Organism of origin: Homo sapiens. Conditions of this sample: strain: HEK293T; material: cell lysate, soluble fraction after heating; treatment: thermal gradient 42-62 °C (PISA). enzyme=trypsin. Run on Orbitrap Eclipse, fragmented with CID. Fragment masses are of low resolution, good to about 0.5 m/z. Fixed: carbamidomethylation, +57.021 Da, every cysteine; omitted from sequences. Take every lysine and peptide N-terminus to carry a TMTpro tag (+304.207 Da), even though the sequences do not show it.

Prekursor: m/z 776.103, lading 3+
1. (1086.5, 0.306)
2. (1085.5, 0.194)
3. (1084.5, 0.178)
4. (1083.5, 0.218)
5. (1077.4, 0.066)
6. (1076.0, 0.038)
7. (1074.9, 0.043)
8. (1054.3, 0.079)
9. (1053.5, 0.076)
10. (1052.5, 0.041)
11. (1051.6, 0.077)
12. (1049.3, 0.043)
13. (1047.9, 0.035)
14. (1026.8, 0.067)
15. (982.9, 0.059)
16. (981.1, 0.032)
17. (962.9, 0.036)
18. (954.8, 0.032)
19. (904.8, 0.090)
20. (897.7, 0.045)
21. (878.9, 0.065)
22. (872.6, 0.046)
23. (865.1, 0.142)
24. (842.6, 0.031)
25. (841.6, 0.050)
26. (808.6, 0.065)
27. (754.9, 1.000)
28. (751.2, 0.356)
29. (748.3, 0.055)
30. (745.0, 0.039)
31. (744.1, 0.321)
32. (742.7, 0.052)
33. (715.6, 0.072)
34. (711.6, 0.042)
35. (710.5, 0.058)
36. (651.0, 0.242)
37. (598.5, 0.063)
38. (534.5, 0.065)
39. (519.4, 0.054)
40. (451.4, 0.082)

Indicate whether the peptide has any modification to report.
Yes, it is modified: oxidation on M10.

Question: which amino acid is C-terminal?
That is lysine (K).

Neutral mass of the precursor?
Result 2325.287 Da; calc: (m/z − 1.00728) × 3.

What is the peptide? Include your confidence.
VDYKADEWLM[Oxidation]K
How sure: very high
Also possible: none

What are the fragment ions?
651.0 is b6(2+); 865.1 is b9(2+); 904.8 is y9(2+); 451.4 is y1; 715.6 is b7(2+); 1026.8 is y5; 808.6 is b8(2+); 598.5 is y2; 519.4 is b2; 897.7 is y4

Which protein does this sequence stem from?
Myosin-10 (MYH10, P35580), residues 584 to 594; it is shared, with other genes numbering 1.